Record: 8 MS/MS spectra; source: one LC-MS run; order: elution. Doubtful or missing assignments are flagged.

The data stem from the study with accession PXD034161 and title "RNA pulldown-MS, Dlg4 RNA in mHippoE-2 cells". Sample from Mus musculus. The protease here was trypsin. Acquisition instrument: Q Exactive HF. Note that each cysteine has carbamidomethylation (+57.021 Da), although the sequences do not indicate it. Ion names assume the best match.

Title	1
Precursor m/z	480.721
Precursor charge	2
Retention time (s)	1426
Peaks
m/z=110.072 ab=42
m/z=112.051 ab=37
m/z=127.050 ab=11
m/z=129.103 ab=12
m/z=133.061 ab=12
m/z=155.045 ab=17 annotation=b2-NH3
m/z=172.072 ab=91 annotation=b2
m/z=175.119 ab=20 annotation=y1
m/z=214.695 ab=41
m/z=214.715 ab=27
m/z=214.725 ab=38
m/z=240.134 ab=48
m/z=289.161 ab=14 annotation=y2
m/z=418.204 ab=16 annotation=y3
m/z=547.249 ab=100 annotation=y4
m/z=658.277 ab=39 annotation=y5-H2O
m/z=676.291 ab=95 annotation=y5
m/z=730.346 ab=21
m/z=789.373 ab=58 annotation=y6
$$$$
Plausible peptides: {"GNLEEENR": 0.99}
Explained intensity: 61%; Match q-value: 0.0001; Neutral mass: 959.427 Da; Stretches of unproven order: G1-N2

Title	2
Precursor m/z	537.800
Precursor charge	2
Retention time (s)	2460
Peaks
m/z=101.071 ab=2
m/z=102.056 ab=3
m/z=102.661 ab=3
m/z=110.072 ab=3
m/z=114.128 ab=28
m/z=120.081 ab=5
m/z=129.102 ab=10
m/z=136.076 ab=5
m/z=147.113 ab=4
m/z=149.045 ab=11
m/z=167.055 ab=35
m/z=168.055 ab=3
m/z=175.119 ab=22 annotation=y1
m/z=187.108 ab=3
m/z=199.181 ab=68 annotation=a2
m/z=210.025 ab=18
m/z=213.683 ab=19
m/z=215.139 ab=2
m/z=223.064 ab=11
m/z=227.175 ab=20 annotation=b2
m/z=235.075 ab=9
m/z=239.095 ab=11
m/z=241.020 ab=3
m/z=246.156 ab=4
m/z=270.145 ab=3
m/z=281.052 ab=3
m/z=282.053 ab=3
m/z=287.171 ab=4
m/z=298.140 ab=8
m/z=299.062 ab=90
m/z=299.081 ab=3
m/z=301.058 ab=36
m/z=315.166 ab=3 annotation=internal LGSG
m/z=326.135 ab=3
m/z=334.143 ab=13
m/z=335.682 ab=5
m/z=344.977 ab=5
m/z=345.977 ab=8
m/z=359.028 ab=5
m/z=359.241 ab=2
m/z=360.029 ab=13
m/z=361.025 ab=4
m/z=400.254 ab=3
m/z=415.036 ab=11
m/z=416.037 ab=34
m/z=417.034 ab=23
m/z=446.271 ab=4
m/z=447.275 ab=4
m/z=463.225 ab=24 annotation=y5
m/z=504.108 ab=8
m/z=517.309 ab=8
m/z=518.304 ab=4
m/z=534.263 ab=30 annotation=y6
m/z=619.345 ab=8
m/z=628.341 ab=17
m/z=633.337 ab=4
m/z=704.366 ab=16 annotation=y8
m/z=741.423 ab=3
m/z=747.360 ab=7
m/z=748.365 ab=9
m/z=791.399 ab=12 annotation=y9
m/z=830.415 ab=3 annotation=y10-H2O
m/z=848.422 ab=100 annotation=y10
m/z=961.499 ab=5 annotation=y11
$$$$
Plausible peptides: {"LLGSGLAGGSSR": 0.99}
Explained intensity: 36%; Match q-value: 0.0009; Taxon: Mus musculus; Neutral mass: 1073.585 Da; Stretches of unproven order: G5-L6, G8-S11

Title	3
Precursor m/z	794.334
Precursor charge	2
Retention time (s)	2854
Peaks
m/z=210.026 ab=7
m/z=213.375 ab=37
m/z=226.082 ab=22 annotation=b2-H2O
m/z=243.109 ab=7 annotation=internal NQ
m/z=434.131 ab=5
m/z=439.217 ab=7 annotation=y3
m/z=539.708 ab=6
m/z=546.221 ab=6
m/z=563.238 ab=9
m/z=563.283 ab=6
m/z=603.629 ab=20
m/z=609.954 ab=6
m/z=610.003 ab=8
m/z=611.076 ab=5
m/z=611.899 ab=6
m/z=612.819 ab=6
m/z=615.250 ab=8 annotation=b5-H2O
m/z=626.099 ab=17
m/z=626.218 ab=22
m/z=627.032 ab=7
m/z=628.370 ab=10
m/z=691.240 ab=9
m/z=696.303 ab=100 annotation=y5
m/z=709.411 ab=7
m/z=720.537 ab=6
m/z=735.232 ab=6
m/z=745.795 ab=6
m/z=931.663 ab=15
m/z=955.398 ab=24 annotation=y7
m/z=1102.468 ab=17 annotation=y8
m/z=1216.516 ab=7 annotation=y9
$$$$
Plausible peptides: {"ENQNFCVPCYEK": 0.90}
Explained intensity: 45%; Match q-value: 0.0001; Taxon: Mus musculus; Neutral mass: 1586.653 Da; Stretches of unproven order: E1-Q3, C6-V7, P8-C9, Y10-K12

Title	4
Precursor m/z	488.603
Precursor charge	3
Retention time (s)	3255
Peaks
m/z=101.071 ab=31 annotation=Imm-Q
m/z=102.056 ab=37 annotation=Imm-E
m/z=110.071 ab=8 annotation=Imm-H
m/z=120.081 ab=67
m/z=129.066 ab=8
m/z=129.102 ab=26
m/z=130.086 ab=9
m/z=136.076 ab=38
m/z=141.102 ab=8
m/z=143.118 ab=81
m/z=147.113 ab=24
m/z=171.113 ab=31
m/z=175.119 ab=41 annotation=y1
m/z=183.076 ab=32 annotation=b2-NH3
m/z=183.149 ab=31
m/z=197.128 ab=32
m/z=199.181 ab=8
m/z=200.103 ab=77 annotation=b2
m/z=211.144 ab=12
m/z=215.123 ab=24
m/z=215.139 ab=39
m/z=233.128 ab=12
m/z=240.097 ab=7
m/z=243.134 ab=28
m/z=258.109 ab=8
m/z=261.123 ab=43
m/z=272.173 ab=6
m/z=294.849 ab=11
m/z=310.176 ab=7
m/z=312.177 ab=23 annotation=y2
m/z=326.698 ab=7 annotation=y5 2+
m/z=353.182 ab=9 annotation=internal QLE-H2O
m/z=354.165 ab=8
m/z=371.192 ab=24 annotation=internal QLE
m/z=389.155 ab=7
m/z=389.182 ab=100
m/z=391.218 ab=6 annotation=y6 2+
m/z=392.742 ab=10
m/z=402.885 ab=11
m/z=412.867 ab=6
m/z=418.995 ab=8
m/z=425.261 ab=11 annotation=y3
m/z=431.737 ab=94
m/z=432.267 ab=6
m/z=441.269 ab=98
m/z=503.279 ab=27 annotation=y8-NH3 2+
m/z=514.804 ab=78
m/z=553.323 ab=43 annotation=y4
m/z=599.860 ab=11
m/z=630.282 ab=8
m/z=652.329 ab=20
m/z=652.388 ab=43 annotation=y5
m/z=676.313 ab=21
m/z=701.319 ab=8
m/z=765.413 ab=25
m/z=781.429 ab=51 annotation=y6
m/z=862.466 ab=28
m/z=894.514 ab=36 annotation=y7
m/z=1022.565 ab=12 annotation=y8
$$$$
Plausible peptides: {"AQLEQLEVQLHR": 0.99}
Explained intensity: 32%; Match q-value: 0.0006; Taxon: Mus musculus; Neutral mass: 1462.787 Da; Stretches of unproven order: A1-Q2, L3-E4

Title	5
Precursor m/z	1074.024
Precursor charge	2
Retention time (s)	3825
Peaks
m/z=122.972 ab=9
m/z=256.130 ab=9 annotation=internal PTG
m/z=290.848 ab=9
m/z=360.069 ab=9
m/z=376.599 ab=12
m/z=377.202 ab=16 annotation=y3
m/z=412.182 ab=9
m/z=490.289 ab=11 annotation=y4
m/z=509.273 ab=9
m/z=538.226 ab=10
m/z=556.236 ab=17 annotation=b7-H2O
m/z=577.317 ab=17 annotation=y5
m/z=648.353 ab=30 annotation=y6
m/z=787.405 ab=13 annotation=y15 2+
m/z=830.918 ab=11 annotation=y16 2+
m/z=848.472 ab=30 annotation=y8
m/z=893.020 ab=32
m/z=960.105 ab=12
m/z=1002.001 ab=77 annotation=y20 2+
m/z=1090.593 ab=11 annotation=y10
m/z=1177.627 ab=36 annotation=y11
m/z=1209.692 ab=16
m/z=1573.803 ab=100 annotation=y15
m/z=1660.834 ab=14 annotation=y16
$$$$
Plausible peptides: {"GSPTGSSPNNASELSLASLTEK": 0.90}
Explained intensity: 75%; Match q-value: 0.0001; Taxon: Mus musculus; Neutral mass: 2146.033 Da; Stretches of unproven order: G1-S2, P3-S6, P8-A11, E13-L14, S15-L16, T20-K22

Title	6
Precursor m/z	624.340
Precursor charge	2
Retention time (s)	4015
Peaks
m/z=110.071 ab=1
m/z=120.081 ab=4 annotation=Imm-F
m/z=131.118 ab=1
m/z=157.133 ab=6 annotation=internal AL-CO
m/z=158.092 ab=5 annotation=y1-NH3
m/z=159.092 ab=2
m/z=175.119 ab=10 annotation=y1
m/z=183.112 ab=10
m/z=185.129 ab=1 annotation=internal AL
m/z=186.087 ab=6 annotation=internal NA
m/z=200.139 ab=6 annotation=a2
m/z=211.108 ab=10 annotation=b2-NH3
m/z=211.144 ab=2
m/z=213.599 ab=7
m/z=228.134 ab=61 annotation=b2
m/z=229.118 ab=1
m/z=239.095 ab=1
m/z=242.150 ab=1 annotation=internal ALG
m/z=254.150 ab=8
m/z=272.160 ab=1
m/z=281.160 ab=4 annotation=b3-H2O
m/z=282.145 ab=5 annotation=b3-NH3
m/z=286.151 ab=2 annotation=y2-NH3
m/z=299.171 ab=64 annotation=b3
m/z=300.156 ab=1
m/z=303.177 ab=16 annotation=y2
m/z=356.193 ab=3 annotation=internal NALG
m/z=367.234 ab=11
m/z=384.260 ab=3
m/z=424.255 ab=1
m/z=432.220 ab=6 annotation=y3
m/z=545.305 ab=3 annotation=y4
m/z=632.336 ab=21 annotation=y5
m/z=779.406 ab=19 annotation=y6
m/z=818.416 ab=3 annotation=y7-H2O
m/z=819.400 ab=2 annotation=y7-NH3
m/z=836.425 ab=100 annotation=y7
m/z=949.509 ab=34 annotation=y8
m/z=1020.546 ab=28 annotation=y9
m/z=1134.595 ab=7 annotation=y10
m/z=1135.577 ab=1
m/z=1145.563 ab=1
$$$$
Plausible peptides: {"LNALGFSLEQR": 0.99}
Explained intensity: 89%; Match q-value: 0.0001; Taxon: Mus musculus; Neutral mass: 1246.665 Da; Stretches of unproven order: none

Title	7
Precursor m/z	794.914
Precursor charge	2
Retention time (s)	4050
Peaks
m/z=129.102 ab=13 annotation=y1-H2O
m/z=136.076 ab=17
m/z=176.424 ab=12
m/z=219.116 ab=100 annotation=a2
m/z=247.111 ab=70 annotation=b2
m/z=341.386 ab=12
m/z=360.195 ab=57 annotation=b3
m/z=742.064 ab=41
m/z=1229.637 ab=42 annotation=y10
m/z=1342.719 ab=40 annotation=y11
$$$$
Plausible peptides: {"M[Oxidation]VILNNLEELEQK": 0.60}
Neutral mass: 1587.813 Da

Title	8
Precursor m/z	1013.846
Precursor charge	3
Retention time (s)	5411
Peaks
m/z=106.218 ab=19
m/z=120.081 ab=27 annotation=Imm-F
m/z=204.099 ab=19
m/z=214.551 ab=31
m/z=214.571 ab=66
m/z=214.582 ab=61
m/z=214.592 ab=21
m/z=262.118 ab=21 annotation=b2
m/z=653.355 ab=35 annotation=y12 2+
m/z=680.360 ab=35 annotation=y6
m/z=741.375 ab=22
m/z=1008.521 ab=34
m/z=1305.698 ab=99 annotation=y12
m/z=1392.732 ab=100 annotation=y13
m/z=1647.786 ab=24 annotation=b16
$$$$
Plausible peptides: {"FNGSTEALDKLDADAVSPTVSQLSAVFEK": 0.60}
Neutral mass: 3038.516 Da